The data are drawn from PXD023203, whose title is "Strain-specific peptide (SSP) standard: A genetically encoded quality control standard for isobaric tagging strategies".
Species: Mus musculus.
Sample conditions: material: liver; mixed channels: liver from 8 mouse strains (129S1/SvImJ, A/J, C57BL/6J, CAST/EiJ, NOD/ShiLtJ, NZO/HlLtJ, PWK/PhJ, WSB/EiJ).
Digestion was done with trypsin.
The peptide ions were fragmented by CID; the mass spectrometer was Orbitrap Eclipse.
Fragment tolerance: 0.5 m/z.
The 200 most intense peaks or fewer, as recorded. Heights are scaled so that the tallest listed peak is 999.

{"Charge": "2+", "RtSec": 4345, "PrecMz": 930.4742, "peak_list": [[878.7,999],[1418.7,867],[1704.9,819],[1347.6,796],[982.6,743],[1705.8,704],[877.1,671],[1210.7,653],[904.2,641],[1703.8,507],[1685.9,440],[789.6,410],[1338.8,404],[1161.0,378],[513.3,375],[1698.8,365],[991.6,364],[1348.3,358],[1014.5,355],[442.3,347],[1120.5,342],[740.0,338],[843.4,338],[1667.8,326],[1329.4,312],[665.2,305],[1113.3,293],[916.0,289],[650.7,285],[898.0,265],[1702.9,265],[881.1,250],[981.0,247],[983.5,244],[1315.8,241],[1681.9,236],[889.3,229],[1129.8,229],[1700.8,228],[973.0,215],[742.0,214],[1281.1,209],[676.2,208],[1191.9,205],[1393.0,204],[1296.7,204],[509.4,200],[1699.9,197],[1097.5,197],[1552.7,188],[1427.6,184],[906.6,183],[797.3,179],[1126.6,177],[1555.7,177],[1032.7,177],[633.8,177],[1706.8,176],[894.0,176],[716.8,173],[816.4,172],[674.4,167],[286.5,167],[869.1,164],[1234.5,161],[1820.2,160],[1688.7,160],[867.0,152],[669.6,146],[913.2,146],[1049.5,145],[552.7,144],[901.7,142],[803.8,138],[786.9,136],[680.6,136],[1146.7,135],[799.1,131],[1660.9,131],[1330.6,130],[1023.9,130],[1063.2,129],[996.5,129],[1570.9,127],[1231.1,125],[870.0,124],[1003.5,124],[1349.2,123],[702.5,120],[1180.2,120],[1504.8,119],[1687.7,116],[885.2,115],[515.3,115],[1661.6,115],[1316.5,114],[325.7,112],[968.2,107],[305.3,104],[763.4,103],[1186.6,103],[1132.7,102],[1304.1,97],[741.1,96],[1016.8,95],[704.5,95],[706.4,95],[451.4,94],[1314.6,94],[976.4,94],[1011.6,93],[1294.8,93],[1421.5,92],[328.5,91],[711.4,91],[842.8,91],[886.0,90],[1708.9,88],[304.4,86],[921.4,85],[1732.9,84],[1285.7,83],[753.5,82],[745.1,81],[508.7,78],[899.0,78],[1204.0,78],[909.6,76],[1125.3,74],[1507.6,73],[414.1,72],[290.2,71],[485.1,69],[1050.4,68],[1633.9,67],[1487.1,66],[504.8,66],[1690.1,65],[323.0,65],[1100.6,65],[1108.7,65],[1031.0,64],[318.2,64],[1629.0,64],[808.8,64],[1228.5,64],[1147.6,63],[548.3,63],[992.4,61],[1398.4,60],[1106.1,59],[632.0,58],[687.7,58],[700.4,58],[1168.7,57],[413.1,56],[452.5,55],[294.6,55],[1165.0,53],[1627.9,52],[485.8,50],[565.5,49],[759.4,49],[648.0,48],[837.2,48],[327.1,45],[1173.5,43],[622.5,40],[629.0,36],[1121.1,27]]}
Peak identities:
- y(2), 290.2
- y(8), 982.6
- y(9), 1097.5
- y(10), 1210.7
- y(11), 1347.6
- y(11)++, 674.4
- y(12), 1418.7
- b(1), 442.3
- b(2), 513.3
- b(4), 763.4
- b(5), 878.7
- b(6), 991.6
- b(7), 1120.5
- b(9), 1338.8
- b(11), 1570.9
- b(12), 1685.9
- b(12)++, 843.4
- b(12)-H2O, 1667.8
- a(3), 622.5
- parent-H2O++, 921.4
- y(8) isotope, 983.5
- b(6) isotope, 992.4
Interpretation: [TMTpro]-HAHLDIEAFTMDR (confidence 99%)
PTMs: a TMTpro tag on the N-terminus | Mass error: +1.0 ppm | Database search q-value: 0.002 | From protein: Argininosuccinate synthase (Ass1, P16460) | Specificity: one end was not made by the enzyme